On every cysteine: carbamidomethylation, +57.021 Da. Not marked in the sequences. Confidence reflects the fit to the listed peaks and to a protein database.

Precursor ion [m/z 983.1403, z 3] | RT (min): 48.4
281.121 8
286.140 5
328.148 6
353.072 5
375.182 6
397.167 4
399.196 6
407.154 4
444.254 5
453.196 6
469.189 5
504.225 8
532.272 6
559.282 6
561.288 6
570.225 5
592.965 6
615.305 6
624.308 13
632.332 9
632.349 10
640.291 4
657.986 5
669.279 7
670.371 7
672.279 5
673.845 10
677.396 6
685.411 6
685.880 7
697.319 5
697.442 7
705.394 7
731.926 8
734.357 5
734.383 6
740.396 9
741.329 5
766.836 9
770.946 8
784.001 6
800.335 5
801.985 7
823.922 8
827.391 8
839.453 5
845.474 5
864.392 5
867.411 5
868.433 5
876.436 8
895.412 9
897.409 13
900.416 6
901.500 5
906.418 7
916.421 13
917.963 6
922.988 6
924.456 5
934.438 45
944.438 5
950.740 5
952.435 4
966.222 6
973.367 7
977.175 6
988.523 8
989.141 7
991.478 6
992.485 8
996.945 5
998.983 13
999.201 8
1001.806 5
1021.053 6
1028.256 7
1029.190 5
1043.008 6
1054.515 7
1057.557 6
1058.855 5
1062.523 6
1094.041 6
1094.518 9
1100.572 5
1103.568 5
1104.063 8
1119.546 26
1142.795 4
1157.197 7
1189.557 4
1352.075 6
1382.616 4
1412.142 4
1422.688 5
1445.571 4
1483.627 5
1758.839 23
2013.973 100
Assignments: 632.35 -> y6 | 1062.52 -> y10 | 1119.55 -> y11 +G | 624.31 -> y12(2+) +Q | 673.85 -> y13(2+) +V | 1758.84 -> y17 | 2013.97 -> y20 +PAS | 1043.01 -> y21(2+) +A | 532.27 -> b5 | 934.44 -> b9 | 1189.56 -> b12 +PAS | 615.31 -> y12-H2O(2+) | 998.98 -> y20-NH3(2+) | 916.42 -> b9-H2O | 286.14 -> int(ADV) | 640.29 -> int(PEADVQ)
Sequence: TETVTETTAPASPEADVQGPDFAAMLAAR [0.90]
PTMs: none
Calculated monoisotopic mass: 2946.3917 Da
Precursor mass error: +2.5 ppm
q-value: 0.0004
Species: Caulobacter vibrioides
Neutral mass: 2946.399 Da

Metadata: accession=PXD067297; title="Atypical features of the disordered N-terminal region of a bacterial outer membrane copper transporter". Sample: Caulobacter vibrioides NA1000. Sample details: strain: NA1000; medium: PYE. The proteins underwent trypsin digestion. The data come from timsTOF Pro.